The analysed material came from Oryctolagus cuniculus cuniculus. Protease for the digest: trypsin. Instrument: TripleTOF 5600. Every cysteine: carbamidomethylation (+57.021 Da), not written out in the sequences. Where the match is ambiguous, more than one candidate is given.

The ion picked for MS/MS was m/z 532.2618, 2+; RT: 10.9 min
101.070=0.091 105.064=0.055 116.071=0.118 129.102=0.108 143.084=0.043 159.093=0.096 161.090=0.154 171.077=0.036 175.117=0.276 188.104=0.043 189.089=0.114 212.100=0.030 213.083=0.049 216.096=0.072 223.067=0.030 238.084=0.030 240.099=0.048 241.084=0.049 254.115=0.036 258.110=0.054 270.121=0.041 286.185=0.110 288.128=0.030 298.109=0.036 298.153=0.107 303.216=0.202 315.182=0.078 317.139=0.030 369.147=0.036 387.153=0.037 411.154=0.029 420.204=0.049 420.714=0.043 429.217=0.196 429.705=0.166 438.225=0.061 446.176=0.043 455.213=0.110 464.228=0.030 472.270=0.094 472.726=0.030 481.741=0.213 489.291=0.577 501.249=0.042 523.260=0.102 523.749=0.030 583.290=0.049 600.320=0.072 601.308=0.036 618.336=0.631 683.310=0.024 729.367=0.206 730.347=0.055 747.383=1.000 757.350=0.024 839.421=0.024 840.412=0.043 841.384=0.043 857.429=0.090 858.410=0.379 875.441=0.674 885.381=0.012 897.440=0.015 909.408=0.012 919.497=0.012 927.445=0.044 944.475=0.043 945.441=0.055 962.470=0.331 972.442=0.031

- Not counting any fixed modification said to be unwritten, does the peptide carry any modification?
  No modification to report.

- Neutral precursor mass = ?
  The expression (m/z − 1.00728) × 2 evaluates to 1062.509 Da.

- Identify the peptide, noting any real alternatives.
  TSQEEWKR [0.99]

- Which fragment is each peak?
  imm. Q 101.070 | imm. W 159.093 | a2 161.090 | b2-H2O 171.077 | y1 175.117 | b2 189.089 | internal-QE-H2O 240.099 | internal-QE 258.110 | y2-NH3 286.185 | y2 303.216 | internal-WK 315.182 | internal-QEE 387.153 | y6-H2O 2+ 429.217 | y6-NH3 2+ 429.705 | y6 2+ 438.225 | y3-NH3 472.270 | y7 2+ 481.741 | y3 489.291 | p-H2O 2+ 523.260 | p-NH3 2+ 523.749 | y4-H2O 600.320 | y4-NH3 601.308 | y4 618.336 | y5-H2O 729.367 | y5-NH3 730.347 | y5 747.383 | y6-H2O 857.429 | y6-NH3 858.410 | y6 875.441 | y7-H2O 944.475 | y7-NH3 945.441 | y7 962.470

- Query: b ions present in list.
  b2.

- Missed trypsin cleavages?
  1: after K7.